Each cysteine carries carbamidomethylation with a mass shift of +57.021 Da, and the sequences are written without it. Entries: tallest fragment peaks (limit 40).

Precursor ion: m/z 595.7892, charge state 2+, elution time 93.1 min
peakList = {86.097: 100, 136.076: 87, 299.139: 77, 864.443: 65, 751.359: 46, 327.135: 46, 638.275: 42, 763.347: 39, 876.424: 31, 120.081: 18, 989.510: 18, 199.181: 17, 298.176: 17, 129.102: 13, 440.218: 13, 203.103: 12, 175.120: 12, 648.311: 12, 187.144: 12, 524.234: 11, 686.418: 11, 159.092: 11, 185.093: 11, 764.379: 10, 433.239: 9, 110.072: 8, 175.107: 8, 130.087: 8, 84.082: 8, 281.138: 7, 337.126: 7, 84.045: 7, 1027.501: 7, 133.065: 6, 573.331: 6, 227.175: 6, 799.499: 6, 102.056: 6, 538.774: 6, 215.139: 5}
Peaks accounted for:
ion	m/z
imm(L/I)	86.10
imm(Y)	136.08
y1+	175.12
int(LI-CO)	199.18
int(LI)	227.18
a2+	299.14
b2+	327.14
b3+	440.22
y4+	524.23
y5+	638.28
y6+	751.36
y7+	864.44
y8+	1027.50
Call: YYLINSMMR
P(correct): 99%
Modifications: none; Error: +1.2 ppm; Bonds covered: 6 of 8; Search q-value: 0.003; Precursor neutral mass: 1189.564 Da

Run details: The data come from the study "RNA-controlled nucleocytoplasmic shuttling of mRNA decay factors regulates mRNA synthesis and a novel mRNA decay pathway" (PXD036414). The sample was taken from Saccharomyces cerevisiae. Recorded for this sample: treatment: anti-FLAG pull-down (bait Xrn1-FLAG); extract: SDS-PAGE in-gel tryptic digest. Digestion protease: trypsin. Setup: Q Exactive, HCD.